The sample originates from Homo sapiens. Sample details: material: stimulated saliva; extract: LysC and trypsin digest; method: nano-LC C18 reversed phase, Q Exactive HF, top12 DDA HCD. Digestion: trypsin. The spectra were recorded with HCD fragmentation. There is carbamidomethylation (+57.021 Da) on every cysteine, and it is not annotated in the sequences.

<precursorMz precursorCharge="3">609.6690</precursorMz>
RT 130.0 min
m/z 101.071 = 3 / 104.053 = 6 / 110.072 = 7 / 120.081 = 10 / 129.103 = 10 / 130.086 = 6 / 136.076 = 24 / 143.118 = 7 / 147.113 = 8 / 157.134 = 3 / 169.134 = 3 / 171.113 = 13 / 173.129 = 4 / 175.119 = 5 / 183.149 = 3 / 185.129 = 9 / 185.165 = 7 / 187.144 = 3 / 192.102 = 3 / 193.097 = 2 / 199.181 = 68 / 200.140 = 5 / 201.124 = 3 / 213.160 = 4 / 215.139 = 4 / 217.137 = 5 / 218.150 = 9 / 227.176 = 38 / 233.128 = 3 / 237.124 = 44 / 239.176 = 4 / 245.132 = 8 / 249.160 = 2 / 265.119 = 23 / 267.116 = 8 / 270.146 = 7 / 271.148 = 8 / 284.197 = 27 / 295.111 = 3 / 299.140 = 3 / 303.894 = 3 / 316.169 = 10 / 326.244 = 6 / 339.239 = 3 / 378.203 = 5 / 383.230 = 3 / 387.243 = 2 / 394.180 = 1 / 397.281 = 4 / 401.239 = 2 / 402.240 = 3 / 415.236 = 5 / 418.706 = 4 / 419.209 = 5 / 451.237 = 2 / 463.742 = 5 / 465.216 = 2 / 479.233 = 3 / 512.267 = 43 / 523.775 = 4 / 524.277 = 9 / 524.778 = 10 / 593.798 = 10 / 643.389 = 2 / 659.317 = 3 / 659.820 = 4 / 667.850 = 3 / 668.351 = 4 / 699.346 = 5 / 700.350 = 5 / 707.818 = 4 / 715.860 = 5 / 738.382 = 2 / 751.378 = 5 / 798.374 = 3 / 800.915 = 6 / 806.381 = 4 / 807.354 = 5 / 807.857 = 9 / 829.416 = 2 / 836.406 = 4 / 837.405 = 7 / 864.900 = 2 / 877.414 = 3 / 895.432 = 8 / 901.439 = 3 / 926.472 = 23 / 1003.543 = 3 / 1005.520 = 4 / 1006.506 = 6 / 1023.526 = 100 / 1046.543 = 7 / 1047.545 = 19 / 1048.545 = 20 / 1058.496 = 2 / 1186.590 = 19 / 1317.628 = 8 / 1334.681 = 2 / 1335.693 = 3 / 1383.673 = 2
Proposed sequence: LIVALMYPPYRYEAK [99%]
Chemical formula: C88H135N19O21S | Intensity explained: 62% | Residues whose order the peaks leave open: Y10-E13
What each peak is: 147.113: y1+, 218.150: y2+, 829.416: y6+, 926.472: y7+, 463.742: y7++, 1023.526: y8+, 512.267: y8++, 1186.590: y9+, 593.798: y9++, 1317.628: y10+, 659.317: y10++, 715.860: y11++, 751.378: y12++, 800.915: y13++, 227.176: b2+, 326.244: b3+, 397.281: b4+, 129.103: y1-H2O+, 130.086: y1-NH3+, 200.140: y2-H2O+, 201.124: y2-NH3+, 1005.520: y8-H2O+, 1006.506: y8-NH3+, 199.181: a2+, 143.118: internal VA-CO, 157.134: internal AL-CO, 171.113: internal VA, 185.129: internal AL, 185.165: internal IV-CO, 213.160: internal IV, 217.137: internal LM-CO, 245.132: internal LM, 267.116: internal MY-CO, 284.197: internal IVA, 295.111: internal MY, 316.169: internal ALM, 415.236: internal VALM, 479.233: internal ALMY, 806.381: internal PPYRYE, 104.053: imm. M, 136.076: imm. Y, 659.820: y10++ M+1